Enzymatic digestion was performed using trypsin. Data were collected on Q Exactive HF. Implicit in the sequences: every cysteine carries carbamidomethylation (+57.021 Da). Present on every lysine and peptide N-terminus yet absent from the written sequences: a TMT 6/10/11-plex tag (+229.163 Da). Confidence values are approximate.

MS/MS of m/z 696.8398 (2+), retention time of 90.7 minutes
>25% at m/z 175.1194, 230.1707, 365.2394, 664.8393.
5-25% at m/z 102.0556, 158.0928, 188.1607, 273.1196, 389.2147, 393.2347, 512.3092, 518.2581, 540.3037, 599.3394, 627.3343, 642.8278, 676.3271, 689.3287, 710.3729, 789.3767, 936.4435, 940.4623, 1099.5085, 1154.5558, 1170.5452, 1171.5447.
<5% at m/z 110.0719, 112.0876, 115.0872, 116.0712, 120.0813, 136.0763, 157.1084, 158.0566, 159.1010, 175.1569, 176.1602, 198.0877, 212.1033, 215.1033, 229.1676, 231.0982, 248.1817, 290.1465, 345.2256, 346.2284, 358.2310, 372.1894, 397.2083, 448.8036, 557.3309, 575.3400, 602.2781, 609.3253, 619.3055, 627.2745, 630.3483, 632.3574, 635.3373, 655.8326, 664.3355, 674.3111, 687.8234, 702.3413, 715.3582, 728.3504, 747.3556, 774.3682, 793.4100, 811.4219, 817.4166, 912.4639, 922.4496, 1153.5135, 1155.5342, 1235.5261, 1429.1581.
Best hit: YFSM(+15.99)TEVDR
Conf.: 99%
Explained intensity: 73%
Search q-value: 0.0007
Observed mass: 1391.665 Da
Order taken from the database: none
Labelled peaks: 102.06 immonium E; 112.09 immonium R-NH3; 120.08 immonium F; 136.08 immonium Y; 157.11 y1-H2O; 158.09 y1-NH3; 175.12 y1; 230.17 whole tag; 273.12 y2-NH3; 290.15 y2; 365.24 a1; 372.19 y3-NH3; 389.21 y3; 393.23 b1; 512.31 a2; 518.26 y4; 540.30 b2; 599.34 a3; 602.28 y5-NH3; 609.33 b3-H2O; 619.31 y5; 627.33 b3; 664.84 precursor-CH4SO 2+; 702.34 y6-CH4SO; 710.37 b4-CH4SO; 774.37 b4; 789.38 y7-CH4SO; 811.42 b5-CH4SO; 936.44 y8-CH4SO; 940.46 b6-CH4SO; 1154.56 b8-CH4SO